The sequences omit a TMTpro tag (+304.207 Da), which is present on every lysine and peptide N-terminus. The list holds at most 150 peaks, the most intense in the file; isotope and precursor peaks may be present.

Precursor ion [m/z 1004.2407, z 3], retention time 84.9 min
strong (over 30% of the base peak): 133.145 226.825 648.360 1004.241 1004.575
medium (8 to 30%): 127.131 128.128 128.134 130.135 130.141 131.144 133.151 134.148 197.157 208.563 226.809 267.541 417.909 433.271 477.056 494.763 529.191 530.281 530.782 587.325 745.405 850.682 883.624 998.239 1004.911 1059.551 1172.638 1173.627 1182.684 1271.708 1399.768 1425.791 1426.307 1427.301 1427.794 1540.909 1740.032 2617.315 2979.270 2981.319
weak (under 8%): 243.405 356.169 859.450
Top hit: QGGTPWGALVQAGSEAEALKK
ID confidence: 90%
Formula: C116[13C]21H223N29[15N]6O39; Precursor error: -2.2 ppm; Share of listed intensity explained: 58%; Bond coverage: 9 of 20; Protein match: Carbamoyl phosphate synthase small chain (carA, Q6MPJ7); Position in protein: 117-137; Species: Bdellovibrio bacteriovorus; Measured neutral mass: 3009.700 Da; Order not fixed by the main ion series: G2-T4, W6-A8, G13-L19
Peak labels: parent+++ isotope 1004.575, b4+ 648.360, parent+++ 1004.241, reporter 133.145, parent+++ 2nd isotope 1004.911, reporter 130.141, b5+ 745.405, b10+ 1271.708, reporter 130.135, b8+ 1059.551, reporter 131.144, y2+ 883.624, y9+ 1540.909, reporter 128.128, b3-NH3+ 530.281, reporter 134.148, reporter 127.131, b9+ 1172.638, parent-H2O+++ 998.239, reporter 133.151, y11+ 1740.032, b11+ 1399.768, b1+ 433.271, reporter 128.134

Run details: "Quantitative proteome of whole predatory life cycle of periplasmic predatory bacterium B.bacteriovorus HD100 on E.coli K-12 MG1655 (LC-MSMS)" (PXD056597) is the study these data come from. In terms of species, the sample is from Bdellovibrio bacteriovorus HD100. Sample conditions: strain: HD100 and K-12 MG1655; material: cell pellet; genotype: wild type; medium: Ca/HEPES buffer. Digested with trypsin. The instrument used was Orbitrap Fusion Lumos.